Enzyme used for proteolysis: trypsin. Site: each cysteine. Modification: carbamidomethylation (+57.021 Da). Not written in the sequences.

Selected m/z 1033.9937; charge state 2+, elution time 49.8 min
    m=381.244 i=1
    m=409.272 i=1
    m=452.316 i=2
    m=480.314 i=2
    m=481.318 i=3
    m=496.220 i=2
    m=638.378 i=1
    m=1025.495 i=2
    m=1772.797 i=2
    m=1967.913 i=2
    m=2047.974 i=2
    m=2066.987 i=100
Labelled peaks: {"y4": 496.220, "y19": 1967.913, "b5": 480.314, "b7": 638.378, "p-NH3^2": 1025.495, "p": 2066.987}
Top candidate: VPVIAGTGSNCTETAIMMSK
Est. probability: 0.60
Other contenders: other, 0.40
Measured neutral mass: 2065.973 Da